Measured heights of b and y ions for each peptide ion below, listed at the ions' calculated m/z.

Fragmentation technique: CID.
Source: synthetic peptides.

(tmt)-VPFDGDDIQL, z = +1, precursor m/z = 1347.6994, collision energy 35
573.360 40 b3
688.387 919 b4
745.408 20 b5
860.435 360 b6
975.462 849 b7
1019.468 999 y9
1088.546 400 b8
1216.605 709 b9

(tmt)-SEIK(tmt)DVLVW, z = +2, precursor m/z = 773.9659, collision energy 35
446.245 40 b2
458.797 30 b4^2
516.318 669 y4
559.329 10 b3
565.845 400 b6^2
622.387 909 b7^2
671.921 999 b8^2
988.603 20 y6
1031.614 20 b5
1101.687 20 y7
1130.682 20 b6
1243.766 20 b7

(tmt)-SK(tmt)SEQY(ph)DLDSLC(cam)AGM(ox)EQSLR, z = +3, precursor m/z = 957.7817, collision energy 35
337.734 20 b2^2
375.235 30 y3
381.250 10 b3^2
445.771 70 b4^2
503.294 60 y4
509.800 70 b5^2
534.234 20 y9^2
631.315 50 b6^2
632.336 70 y5
674.460 50 b2
688.829 400 b7^2
691.806 10 y12^2
745.371 220 b8^2
748.348 20 y13^2
761.492 30 b3
779.372 40 y6
802.884 999 b9^2
805.861 30 y14^2
836.393 220 y7
846.400 140 b10^2
890.535 70 b4
902.942 110 b11^2
907.430 190 y8
927.376 140 y15^2
982.957 170 b12^2
1018.593 170 b5
1046.987 60 b14^2
1055.927 20 y17^2
1067.461 230 y9
1120.505 100 b15^2
1180.545 60 y10
1185.026 130 b16^2
1249.055 50 b17^2
1261.623 20 b6
1267.577 250 y11
1278.071 30 y19^2
1292.571 30 b18^2
1349.113 40 b19^2
1376.650 30 b7
1382.604 60 y12
1489.734 10 b8
1495.688 80 y13
1604.761 20 b9

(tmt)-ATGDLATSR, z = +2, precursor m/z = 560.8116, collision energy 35
175.119 60 y1
262.151 10 y2
301.207 70 b1
363.199 20 y3
402.255 40 b2
434.236 30 y4
459.276 30 b3
547.320 999 y5
574.303 919 b4
662.347 20 y6
687.387 130 b5
719.368 50 y7
758.425 190 b6
820.416 130 y8
859.472 80 b7
946.504 110 b8

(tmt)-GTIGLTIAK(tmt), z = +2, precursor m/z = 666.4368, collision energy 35
287.192 120 b1
331.226 20 y4^2
376.276 559 y1
388.239 470 b2
447.313 869 y2
501.323 470 b3
558.345 699 b4
560.397 460 y3
661.445 310 y4
671.429 250 b5
772.477 519 b6
774.529 260 y5
831.550 999 y6
885.561 360 b7
944.634 340 y7
956.598 390 b8
1045.682 160 y8

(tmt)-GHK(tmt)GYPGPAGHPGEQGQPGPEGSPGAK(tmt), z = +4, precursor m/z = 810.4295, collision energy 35
301.197 20 y4^2
376.276 20 y1
419.769 20 b4^2
447.313 20 y2
486.272 60 y8^2
501.300 90 b5^2
504.334 40 y3
563.309 559 y10^2
578.337 10 b7^2
601.387 400 y4
643.676 60 b15^3
655.849 10 y12^2
662.382 50 b9^2
688.419 50 y5
690.893 20 b10^2
705.369 849 b17^3
714.357 10 y21^3
737.720 100 b18^3
745.441 180 y6
746.708 70 y22^3
756.727 210 b19^3
759.422 360 b11^2
781.508 30 b3
784.399 70 y14^2
789.078 120 b20^3
801.063 90 y23^3
832.092 140 b21^3
836.460 20 b13^2
851.100 90 b22^3
861.436 100 y16^2
874.483 270 y7
880.110 330 b23^3
900.981 60 b14^2
912.461 10 b24^3
955.147 30 b26^3
965.010 40 b15^2
971.536 60 y8
993.521 30 b16^2
1001.593 30 b5
1028.557 60 y9
1042.522 20 y20^2
1057.550 999 b17^2
1119.559 60 y22^2
1125.610 220 y10
1134.587 30 b19^2
1276.146 10 b22^2
1310.690 50 y12
1319.662 20 b23^2
1517.838 10 b11

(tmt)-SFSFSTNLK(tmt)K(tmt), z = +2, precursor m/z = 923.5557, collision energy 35
317.202 100 b1
376.276 320 y1
464.271 90 b2
531.358 40 y5^2
551.303 220 b3
574.874 20 y6^2
648.408 100 y7^2
691.924 280 y8^2
698.371 140 b4
733.534 400 y2
735.922 120 b9^2
765.458 380 y9^2
785.403 120 b5
846.618 999 y3
886.451 130 b6
960.661 170 y4
1000.494 150 b7
1061.708 130 y5
1113.578 140 b8
1148.740 260 y6
1295.809 220 y7
1382.841 120 y8
1470.836 100 b9
1529.909 40 y9

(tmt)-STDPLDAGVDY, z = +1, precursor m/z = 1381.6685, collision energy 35
418.250 20 b2
533.277 719 b3
630.330 10 b4
743.414 80 b5
849.399 100 y8
858.441 999 b6
929.478 170 b7
986.499 150 b8
1085.568 260 b9
1200.595 839 b10

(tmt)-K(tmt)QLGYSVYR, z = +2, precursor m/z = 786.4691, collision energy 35
338.182 60 y2
344.177 30 y5^2
429.229 10 y7^2
437.251 50 y3
443.300 120 b4^2
524.283 120 y4
524.831 350 b5^2
568.347 999 b6^2
587.428 430 b1
617.882 480 b7^2
687.346 200 y5
699.413 889 b8^2
715.487 320 b2
744.367 360 y6
828.571 190 b3
857.452 250 y7
885.592 130 b4
985.510 430 y8
1048.656 190 b5
1135.688 160 b6
1234.756 260 b7
1397.819 529 b8

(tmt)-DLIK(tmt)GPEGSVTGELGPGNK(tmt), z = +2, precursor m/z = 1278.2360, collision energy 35
376.276 40 y1
458.281 40 b2
490.319 30 y2
547.340 20 y3
571.365 80 b3
644.393 240 y4
701.414 430 y5
806.969 10 b12^2
814.498 260 y6
871.490 40 b13^2
928.032 60 b14^2
928.623 519 b4
943.541 80 y7
956.543 30 b15^2
985.645 190 b5
993.057 160 y16^2
1000.562 220 y8
1005.070 30 b16^2
1033.580 20 b17^2
1049.599 80 y17^2
1082.697 30 b6
1090.602 50 b18^2
1101.610 190 y9
1106.141 999 y18^2
1200.679 360 y10
1211.740 390 b7
1268.761 130 b8
1287.711 40 y11
1344.732 370 y12
1355.793 50 b9
1454.862 130 b10
1473.775 20 y13
1555.910 140 b11
1570.827 210 y14
1612.931 90 b12
1627.849 629 y15
1741.974 370 b13
1855.058 300 b14
1912.079 220 b15
1985.107 130 y16

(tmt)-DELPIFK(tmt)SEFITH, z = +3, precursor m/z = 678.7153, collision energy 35
257.124 90 y2
345.197 30 b1
370.208 20 y3
474.240 70 b2
517.277 40 y4
587.324 140 b3
619.343 30 y8^2
646.320 10 y5
651.397 230 b7^2
694.913 40 b8^2
724.411 20 y10^2
733.352 30 y6
759.434 310 b9^2
780.953 30 y11^2
797.461 60 b5
832.969 420 b10^2
845.474 10 y12^2
889.511 999 b11^2
940.034 949 b12^2
944.529 10 b6